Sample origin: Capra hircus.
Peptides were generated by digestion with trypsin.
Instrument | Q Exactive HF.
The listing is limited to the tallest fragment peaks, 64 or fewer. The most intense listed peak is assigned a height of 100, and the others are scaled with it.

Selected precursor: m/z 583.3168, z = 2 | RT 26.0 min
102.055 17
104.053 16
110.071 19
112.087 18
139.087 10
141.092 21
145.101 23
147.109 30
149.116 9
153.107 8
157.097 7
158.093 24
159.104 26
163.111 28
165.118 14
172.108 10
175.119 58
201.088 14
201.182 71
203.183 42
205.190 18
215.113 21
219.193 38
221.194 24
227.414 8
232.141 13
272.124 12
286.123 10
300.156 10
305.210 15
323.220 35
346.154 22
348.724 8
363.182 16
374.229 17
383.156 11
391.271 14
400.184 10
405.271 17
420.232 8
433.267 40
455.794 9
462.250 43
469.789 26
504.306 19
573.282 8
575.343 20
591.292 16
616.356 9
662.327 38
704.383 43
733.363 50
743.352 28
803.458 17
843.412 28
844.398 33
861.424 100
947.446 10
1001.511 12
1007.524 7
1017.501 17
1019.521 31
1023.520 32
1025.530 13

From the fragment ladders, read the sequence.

In neutral form, the 2+ precursor at m/z 583.3168 has a mass of 1164.619 Da.

y ladder, read from the C-terminal end, beginning with water plus a proton (19.018):
y1 175.119: +156.101 = R
y2 232.141: +57.022 = G
y3 363.182: +131.041 = M
y4 462.250: +99.068 = V
y5 591.292: +129.042 = E
y6 662.327: +71.035 = A
y7 733.363: +71.036 = A
Going from the last y ion to the whole peptide (MH+): 432.26 = Q with the terminal +304.21

The b series is read from the N-terminus and starts from a proton (1.007):
b1 433.267: +432.260 = Q with the terminal +304.21
b2 504.306: +71.039 = A
b3 575.343: +71.037 = A
b4 704.383: +129.040 = E
b5 803.458: +99.075 = V
From the last b ion to the whole peptide (MH+ - H2O): 344.16 = residues not identified by this step

The peptide matched here is (+304.21)-QAAEVMGR; its mass is calculated as 1164.623 Da.

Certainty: 0.99
Peaks accounted for: [(102.055, "imm(E)"), (104.053, "imm(M)"), (112.087, "imm(R-NH3)"), (158.093, "y1-NH3"), (175.119, "y1"), (215.113, "y2-NH3"), (232.141, "y2"), (272.124, "internal-AAE"), (300.156, "internal-AEV"), (305.210, "cleaved tag"), (346.154, "y3-NH3"), (363.182, "y3"), (405.271, "a1"), (433.267, "b1"), (462.250, "y4"), (504.306, "b2"), (573.282, "y5-H2O"), (575.343, "b3"), (591.292, "y5"), (662.327, "y6"), (704.383, "b4"), (733.363, "y7"), (803.458, "b5")]